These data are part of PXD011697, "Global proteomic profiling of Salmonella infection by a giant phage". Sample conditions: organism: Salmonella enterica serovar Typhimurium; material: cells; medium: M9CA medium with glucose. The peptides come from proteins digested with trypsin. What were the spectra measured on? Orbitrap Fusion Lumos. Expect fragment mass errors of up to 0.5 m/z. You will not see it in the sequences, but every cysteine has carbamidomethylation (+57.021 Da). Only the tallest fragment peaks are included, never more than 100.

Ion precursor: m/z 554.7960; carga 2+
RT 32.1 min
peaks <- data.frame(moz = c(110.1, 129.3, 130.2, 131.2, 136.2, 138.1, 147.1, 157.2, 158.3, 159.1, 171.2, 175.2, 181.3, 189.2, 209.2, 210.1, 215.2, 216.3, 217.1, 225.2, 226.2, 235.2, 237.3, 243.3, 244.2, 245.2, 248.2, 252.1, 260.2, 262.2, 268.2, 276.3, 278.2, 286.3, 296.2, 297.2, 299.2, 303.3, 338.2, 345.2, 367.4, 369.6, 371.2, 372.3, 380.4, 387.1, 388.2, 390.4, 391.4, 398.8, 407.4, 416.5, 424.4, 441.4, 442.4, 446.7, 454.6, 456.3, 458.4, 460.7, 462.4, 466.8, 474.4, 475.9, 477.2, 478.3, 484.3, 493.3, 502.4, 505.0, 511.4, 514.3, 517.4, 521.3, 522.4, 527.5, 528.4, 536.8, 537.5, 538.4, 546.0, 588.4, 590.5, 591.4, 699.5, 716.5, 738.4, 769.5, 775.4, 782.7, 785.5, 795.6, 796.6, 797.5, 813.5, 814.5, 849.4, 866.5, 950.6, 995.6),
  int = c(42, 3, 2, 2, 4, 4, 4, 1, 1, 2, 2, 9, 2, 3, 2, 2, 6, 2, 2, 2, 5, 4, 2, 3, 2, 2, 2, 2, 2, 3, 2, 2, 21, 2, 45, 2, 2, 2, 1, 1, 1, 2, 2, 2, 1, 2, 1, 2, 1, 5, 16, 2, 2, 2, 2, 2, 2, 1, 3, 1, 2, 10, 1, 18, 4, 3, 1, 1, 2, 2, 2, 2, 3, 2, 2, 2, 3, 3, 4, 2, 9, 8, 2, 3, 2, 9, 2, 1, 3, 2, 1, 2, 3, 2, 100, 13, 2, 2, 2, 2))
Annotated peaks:
mz,ion
175.2,y1 +R
303.3,y2 +Q
517.4,y4 +TL
588.4,y5 +A
716.5,y6 +Q
813.5,y7 +P
407.4,y7^2
475.9,y8^2 +H
511.4,y9^2 +A
296.2,b3 +SAH
466.8,y8-H2O^2
278.2,b3-H2O
268.2,a3
546.0,p-H2O^2
110.1,imm H
814.5,y7 iso1
Sequence: SAHPQATLQR (almost certain, 99%)
Formula: C46H77N17O15
Bond coverage: 8 of 9
Order not shown by the fragments: T7-L8